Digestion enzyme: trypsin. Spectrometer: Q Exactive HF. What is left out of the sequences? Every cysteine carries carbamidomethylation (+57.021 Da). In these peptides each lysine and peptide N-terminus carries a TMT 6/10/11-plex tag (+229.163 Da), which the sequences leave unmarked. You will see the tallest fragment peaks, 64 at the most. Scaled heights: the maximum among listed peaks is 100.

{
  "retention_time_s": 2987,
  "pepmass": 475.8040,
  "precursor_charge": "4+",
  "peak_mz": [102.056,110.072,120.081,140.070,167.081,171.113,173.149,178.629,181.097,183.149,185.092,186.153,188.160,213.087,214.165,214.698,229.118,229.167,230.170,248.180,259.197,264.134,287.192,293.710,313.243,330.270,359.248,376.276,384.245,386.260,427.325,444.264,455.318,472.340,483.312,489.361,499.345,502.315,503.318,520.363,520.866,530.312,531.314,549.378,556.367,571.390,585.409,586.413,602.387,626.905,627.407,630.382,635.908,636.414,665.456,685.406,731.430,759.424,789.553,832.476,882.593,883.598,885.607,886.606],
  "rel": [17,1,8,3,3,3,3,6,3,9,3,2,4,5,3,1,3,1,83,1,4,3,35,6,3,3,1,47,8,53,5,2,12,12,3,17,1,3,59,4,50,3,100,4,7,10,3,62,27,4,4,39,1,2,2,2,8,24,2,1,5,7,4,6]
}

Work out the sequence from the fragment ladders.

Neutral mass 1899.187 Da (precursor m/z 475.8040, 4+).

y series read C-terminus first; origin at water plus a proton (19.018):
y1 376.276: +357.258 = K(+229.16)
y2 489.361: +113.085 = L/I
y3 586.413: +97.052 = P
From the end of the y ladder to the whole peptide (MH+): 1313.78 = an open gap

b series, reading in from the N-terminus, initial value a proton (1.007):
b1 287.192: +286.185 = G with the terminal +229.16
b2 384.245: +97.053 = P
b3 531.314: +147.069 = F
b4 630.382: +99.068 = V
b5 759.424: +129.042 = E

The complement of y 586.413 lies 555.36 from b 759.424: an open gap

That gives GPFVE{555.36}PLK; these steps do not settle the rest. L stands for leucine or isoleucine, which have the same mass.

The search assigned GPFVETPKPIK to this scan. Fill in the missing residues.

555.36: TPK(tmt), 555.358 by calculation
Peptide mass: 1899.180 Da (calculated).

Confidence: 99%
Peak labels: 531.314 -> b(3), 230.170 -> intact tag, 586.413 -> y(3), 503.318 -> a(3), 520.866 -> y(5)++, 376.276 -> y(1), 630.382 -> b(4), 287.192 -> b(1), 602.387 -> a(4), 759.424 -> b(5), 102.056 -> immonium E, 489.361 -> y(2), 472.340 -> y(4)++, 455.318 -> PK internal, 571.390 -> y(6)++, 384.245 -> b(2), 731.430 -> a(5), 120.081 -> immonium F, 556.367 -> TPK internal, 293.710 -> y(3)++, 427.325 -> PK-CO internal, 259.197 -> a(1), 627.407 -> y(7)-H2O++ isotope, 626.905 -> y(7)-H2O++, 229.118 -> VE internal, 685.406 -> ETPK internal, 665.456 -> PKPI internal, 636.414 -> y(7)++ isotope, 635.908 -> y(7)++, 359.248 -> y(1)-NH3